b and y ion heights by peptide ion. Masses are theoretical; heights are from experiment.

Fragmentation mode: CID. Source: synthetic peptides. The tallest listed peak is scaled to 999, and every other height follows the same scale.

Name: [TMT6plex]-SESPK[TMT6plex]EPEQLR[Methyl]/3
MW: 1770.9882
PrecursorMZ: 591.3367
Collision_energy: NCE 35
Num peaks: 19
189.135 100 y1
302.219 10 y2
317.202 50 b1
430.277 200 y3
446.245 210 b2
494.297 280 b5^2
533.277 130 b3
559.320 999 y4
571.840 20 y7^2
607.345 20 b7^2
620.367 210 y8^2
656.373 609 y5
663.883 410 y9^2
671.866 629 b8^2
728.404 120 y10^2
735.896 839 b9^2
785.415 60 y6
792.438 579 b10^2
1116.630 20 b6

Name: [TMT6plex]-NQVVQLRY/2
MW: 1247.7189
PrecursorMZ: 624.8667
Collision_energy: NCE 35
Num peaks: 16
182.081 10 y1
338.182 40 y2
344.213 120 b1
451.266 140 y3
453.264 30 y7^2
472.272 190 b2
534.330 999 b7^2
571.340 320 b3
579.325 110 y4
670.409 360 b4
678.393 140 y5
777.462 120 y6
798.467 370 b5
905.520 160 y7
911.551 200 b6
1067.652 20 b7

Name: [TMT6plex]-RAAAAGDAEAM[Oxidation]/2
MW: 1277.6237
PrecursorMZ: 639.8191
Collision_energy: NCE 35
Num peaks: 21
237.090 30 y2
335.714 20 b5^2
364.224 40 b6^2
386.271 50 b1
421.738 999 b7^2
437.170 80 y4
457.308 120 b2
521.778 549 b9^2
528.346 90 b3
552.197 50 y5
557.296 579 b10^2
599.383 170 b4
609.218 230 y6
670.420 20 b5
727.441 30 b6
822.330 20 y9
842.468 280 b7
893.367 10 y10
913.505 60 b8
1042.548 160 b9
1113.585 90 b10

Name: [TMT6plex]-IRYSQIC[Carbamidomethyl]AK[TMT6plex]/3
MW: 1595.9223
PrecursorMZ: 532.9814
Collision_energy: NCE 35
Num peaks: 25
188.642 10 y1^2
250.181 50 b2^2
304.175 50 y3^2
331.713 20 b3^2
343.254 30 b1
360.717 30 y4^2
375.229 50 b4^2
376.276 250 y1
424.747 20 y5^2
439.258 170 b5^2
447.313 370 y2
495.800 150 b6^2
499.355 20 b2
575.816 110 b7^2
607.344 529 y3
611.334 70 b8^2
627.845 30 y8^2
720.428 999 y4
749.451 20 b4
848.486 20 y5
877.509 70 b5
935.518 20 y6
990.593 40 b6
1098.582 10 y7
1221.661 10 b8

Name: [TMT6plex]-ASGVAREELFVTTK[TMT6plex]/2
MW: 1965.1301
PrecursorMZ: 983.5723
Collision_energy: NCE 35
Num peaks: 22
376.276 999 y1
477.323 300 y2
578.371 599 y3
645.356 200 b10^2
676.393 100 y9^2
677.440 300 y4
694.890 200 b11^2
761.446 200 y11^2
771.467 300 b6
795.938 200 b13^2
824.508 400 y5
833.472 100 y13^2
900.510 400 b7
937.592 699 y6
1029.553 400 b8
1066.635 300 y7
1142.637 200 b9
1195.677 200 y8
1289.705 300 b10
1388.774 599 b11
1489.821 200 b12
1590.869 400 b13

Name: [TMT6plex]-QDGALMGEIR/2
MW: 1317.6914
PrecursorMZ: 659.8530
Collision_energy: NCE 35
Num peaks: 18
288.203 629 y2
358.229 160 b1
359.699 40 y6^2
473.256 989 b2
474.267 290 y4
481.242 10 y9^2
530.277 60 b3
601.314 170 b4
605.308 70 y5
714.398 330 b5
718.392 60 y6
789.429 30 y7
845.439 230 b6
846.450 999 y8
902.460 120 b7
961.477 210 y9
1031.503 839 b8
1144.587 120 b9

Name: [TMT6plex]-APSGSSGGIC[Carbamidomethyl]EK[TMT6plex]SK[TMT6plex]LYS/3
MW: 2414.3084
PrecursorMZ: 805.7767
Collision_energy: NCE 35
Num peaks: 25
301.207 110 b1
592.376 70 y6^2
629.346 10 b5
656.897 30 y7^2
716.378 280 b6
736.913 40 y8^2
739.455 30 y4
773.399 40 b7
793.455 10 y9^2
795.422 30 b12^2
821.966 20 y10^2
826.487 50 y5
830.421 40 b8
838.938 40 b13^2
850.476 30 y11^2
893.992 30 y12^2
937.508 30 y13^2
943.505 30 b9
966.019 70 y14^2
1009.535 60 y15^2
1058.061 999 y16^2
1103.535 10 b10
1183.745 20 y6
1232.578 30 b11
1472.818 20 y8

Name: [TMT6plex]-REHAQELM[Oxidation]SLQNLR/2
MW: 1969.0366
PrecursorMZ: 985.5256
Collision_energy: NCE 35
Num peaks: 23
386.271 500 b1
515.314 699 b2
624.324 400 y10^2
643.389 200 y5
652.373 300 b3
720.877 200 b10^2
723.410 300 b4
730.421 400 y6
784.906 400 b11^2
841.928 300 b12^2
851.469 999 b5
877.456 300 y7
898.470 799 b13^2
990.540 200 y8
1093.595 200 b7
1119.583 100 y9
1240.631 100 b8
1318.678 300 y11
1455.737 799 y12
1568.805 100 b11
1584.780 500 y13
1682.848 200 b12
1795.932 599 b13

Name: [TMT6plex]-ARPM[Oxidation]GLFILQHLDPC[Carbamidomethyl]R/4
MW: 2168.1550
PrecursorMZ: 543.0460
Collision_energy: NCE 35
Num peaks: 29
175.119 30 y1
301.207 30 b1
399.190 160 y6^2
432.202 979 y3
433.561 190 y10^3
436.255 20 b6^2
463.219 20 y7^2
471.255 20 y11^3
490.262 40 y12^3
503.957 490 b11^3
509.789 190 b7^2
519.761 20 y8^2
547.229 40 y4
566.331 470 b8^2
571.625 10 y14^3
576.303 30 y9^2
579.994 919 b13^3
612.345 30 b14^3
622.873 410 b9^2
623.659 90 y15^3
649.837 20 y10^2
660.313 280 y5
665.688 30 b15^3
686.902 999 b10^2
734.890 20 y12^2
755.432 50 b11^2
797.372 160 y6
1131.655 10 b8
1244.739 10 b9

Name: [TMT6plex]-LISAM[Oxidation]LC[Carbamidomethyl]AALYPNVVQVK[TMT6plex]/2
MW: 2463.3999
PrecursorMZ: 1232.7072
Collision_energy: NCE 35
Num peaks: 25
376.276 240 y1
456.338 80 b2
475.344 40 y2
603.403 160 y3
614.407 80 b4
702.471 120 y4
715.932 80 y11^2
761.443 80 b5
801.540 40 y5
852.489 40 y13^2
874.527 80 b6
915.582 40 y6
1005.042 80 y16^2
1012.635 999 y7
1034.558 80 b7
1105.595 160 b8
1175.699 639 y8
1176.632 480 b9
1288.783 240 y9
1289.716 400 b10
1359.820 160 y10
1430.857 120 y11
1452.779 519 b11
1590.888 120 y12
1703.972 80 y13

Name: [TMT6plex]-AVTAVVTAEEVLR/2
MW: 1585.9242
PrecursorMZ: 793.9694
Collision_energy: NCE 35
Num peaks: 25
288.203 20 y2
301.207 549 b1
387.271 220 y3
400.276 480 b2
458.759 30 y8^2
501.323 420 b3
516.314 430 y4
572.361 749 b4
643.869 90 y12^2
645.357 80 y5
671.429 959 b5
716.394 200 y6
770.497 769 b6
817.441 450 y7
871.545 290 b7
916.510 709 y8
942.582 90 b8
1015.578 599 y9
1071.625 300 b9
1086.615 519 y10
1187.663 999 y11
1200.667 290 b10
1286.731 549 y12
1299.736 140 b11
1412.820 90 b12

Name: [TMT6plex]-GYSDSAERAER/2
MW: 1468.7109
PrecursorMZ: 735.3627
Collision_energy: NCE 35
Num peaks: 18
287.192 10 b1
375.199 70 y3
450.255 30 b2
531.300 140 y4
537.287 30 b3
548.267 50 b8^2
583.786 20 b9^2
592.271 10 y10^2
648.307 509 b10^2
652.314 999 b4
660.342 20 y5
810.383 50 b6
818.411 470 y7
933.438 10 y8
939.426 160 b7
1095.527 30 b8
1166.564 30 b9
1295.607 240 b10